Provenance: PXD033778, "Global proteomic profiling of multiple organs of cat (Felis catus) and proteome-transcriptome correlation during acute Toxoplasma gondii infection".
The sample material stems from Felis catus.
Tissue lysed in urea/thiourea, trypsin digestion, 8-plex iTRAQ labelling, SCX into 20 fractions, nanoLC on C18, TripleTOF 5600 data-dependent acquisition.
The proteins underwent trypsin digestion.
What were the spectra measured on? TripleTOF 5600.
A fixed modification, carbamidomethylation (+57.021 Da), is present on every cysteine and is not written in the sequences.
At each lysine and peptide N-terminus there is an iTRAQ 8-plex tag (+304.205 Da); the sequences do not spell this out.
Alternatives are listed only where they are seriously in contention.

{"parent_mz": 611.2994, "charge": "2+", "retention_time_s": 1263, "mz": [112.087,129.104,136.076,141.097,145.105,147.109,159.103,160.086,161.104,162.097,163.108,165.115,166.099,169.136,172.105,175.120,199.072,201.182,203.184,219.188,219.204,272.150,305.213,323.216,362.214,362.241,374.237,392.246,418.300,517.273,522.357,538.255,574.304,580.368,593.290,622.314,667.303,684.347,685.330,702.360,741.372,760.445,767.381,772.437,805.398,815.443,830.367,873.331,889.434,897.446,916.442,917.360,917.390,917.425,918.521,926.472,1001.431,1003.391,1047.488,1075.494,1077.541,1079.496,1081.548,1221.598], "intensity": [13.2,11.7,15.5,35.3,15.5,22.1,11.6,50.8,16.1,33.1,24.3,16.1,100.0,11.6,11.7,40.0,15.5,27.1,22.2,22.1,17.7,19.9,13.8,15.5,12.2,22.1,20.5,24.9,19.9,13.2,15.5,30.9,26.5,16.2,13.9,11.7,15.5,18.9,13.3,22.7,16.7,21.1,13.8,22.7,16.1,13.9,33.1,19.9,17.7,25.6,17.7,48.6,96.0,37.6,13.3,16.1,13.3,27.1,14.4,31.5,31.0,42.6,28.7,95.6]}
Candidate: SYETMMR
How sure: high
Modified residues: only the fixed ones
Monoisotopic mass: 1220.5836 Da
Error: +0.5 ppm
Intensity explained: 22%
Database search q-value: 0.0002
From protein: Receptor expression-enhancing protein (REEP2, A0ABI7YS63)
Residues the ladder does not order: T4-M5
Matched peaks: imm. R-NH3 = 112.09; imm. Y = 136.08; y1+ = 175.12; whole tag = 305.21; b1+ = 392.25; y4+ = 538.26; y5+ = 667.30; b3+ = 684.35; b4-H2O+ = 767.38; y6+ = 830.37; b5+ = 916.44; b6+ = 1047.49; p+ = 1221.60